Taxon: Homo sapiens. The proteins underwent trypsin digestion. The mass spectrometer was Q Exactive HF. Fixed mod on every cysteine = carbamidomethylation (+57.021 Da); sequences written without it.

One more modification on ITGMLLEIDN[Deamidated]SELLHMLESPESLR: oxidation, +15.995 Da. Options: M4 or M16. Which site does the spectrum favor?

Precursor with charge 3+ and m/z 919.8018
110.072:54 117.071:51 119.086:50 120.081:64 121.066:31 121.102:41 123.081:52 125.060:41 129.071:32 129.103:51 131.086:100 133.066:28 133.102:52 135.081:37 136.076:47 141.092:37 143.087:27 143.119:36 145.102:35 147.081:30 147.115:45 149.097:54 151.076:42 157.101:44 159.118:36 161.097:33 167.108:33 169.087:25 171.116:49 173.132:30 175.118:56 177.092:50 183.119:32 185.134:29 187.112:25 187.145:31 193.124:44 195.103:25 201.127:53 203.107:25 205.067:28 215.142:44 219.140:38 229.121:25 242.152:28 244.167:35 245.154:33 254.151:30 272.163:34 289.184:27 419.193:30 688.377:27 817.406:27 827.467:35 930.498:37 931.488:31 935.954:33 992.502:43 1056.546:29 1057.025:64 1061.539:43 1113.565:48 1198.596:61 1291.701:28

The modification sits at M4, so the peptide is ITGM[Oxidation]LLEIDN[Deamidated]SELLHMLESPESLR. A modification at M4 accounts for y18(2+) at 1057.025, y19(2+) at 1113.565 and y10 at 1198.596, whereas one at M16 does not.

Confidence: 85%
Peak identities: 110.072 is Imm-H | 175.118 is y1 | 187.145 is a2 | 215.142 is b2 | 244.167 is a3 | 254.151 is b3-H2O | 272.163 is b3 | 419.193 is b4 | 688.377 is y6 | 817.406 is y7 | 930.498 is y8 | 935.954 is y16(2+) | 992.502 is y17(2+) | 1057.025 is y18(2+) | 1061.539 is y9 | 1113.565 is y19(2+) | 1198.596 is y10